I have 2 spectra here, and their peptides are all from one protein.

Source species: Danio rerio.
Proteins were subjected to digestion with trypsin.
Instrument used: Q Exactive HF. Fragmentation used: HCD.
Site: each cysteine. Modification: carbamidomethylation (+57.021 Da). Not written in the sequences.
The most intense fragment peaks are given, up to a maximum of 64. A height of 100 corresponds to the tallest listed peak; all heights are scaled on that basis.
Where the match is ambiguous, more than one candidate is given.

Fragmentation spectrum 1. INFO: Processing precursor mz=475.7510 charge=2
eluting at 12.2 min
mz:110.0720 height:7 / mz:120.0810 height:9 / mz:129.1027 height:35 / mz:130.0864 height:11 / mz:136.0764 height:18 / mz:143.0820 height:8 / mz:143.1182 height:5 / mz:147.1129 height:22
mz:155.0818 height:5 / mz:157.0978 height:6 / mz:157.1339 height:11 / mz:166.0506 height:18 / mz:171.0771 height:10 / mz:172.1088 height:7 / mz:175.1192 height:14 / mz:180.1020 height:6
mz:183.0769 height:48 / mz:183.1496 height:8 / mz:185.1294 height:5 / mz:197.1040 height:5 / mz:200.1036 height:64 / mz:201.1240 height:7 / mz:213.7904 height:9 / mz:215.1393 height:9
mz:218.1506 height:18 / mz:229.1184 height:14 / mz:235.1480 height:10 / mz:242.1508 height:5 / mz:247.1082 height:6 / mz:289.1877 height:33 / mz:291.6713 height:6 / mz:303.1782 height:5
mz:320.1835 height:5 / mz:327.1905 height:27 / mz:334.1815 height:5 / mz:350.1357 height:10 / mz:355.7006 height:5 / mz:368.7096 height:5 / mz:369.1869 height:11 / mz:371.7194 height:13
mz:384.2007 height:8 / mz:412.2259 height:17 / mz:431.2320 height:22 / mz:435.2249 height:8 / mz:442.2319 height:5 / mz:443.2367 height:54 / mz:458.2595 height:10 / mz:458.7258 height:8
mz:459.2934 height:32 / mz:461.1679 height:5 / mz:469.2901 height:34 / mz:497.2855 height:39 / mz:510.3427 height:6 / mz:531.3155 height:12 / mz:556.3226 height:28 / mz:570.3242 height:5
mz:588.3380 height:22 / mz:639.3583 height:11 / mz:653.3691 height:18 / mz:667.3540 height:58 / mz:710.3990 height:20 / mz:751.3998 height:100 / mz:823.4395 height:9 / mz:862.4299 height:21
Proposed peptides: {"AQYEGIAAK": "near certain"}
Annotated peaks: 129.1027 y1-H2O, 130.0864 y1-NH3, 136.0764 Imm-Y, 147.1129 y1, 172.1088 a2, 183.0769 b2-NH3, 200.1036 b2, 201.1240 y2-NH3, 218.1506 y2, 242.1508 internal GIA, 289.1877 y3, 350.1357 internal YEG, 431.2320 y8-H2O(2+), 459.2934 y5, 570.3242 y6-H2O, 588.3380 y6, 751.3998 y7, 862.4299 y8-NH3

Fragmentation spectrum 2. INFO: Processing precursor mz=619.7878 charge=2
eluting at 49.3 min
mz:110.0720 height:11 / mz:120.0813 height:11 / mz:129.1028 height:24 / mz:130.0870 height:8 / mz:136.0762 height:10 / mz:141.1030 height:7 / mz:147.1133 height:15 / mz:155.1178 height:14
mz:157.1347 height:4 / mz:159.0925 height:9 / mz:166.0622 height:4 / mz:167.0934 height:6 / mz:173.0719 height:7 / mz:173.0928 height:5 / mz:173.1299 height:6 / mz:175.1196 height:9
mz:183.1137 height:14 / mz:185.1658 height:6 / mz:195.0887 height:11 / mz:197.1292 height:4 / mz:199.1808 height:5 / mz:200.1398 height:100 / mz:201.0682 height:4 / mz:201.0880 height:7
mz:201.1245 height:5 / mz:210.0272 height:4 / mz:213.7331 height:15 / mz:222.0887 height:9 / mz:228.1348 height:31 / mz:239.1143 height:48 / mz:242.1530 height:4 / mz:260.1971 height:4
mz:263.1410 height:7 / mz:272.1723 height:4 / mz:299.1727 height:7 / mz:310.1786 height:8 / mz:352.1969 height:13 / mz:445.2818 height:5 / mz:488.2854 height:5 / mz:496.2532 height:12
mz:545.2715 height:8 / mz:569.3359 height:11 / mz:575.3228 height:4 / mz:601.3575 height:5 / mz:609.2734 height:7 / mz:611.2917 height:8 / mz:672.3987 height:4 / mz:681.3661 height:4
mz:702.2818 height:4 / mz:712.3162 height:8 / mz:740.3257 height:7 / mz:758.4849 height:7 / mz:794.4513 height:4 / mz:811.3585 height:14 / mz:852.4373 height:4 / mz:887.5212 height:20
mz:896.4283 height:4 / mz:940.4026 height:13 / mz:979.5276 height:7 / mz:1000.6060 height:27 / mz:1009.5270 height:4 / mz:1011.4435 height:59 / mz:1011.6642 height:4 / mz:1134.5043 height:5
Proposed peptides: {"NIAEAEDWYK": "near certain"}
Annotated peaks: 129.1028 y1-H2O, 130.0870 y1-NH3, 136.0762 Imm-Y, 147.1133 y1, 159.0925 Imm-W, 173.0928 internal AE-CO, 200.1398 a2, 201.0880 internal AE, 228.1348 b2, 299.1727 b3, 310.1786 y2, 496.2532 y3, 611.2917 y4, 740.3257 y5, 811.3585 y6, 940.4026 y7, 1011.4435 y8
Looks chimeric with: THIETVINALK/2 at m/z 619.86, with 239.1143 b2, 260.1971 y2, 352.1969 b3, 887.5212 y8, 979.5276 b9, 1000.6060 y9

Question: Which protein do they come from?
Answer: Desmin b (desmb, Q05AI8).

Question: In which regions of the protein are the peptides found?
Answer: AQYEGIAAK (281-289), NIAEAEDWYK (290-299).

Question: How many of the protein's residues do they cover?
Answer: Of 474 residues, they cover 19 (4%).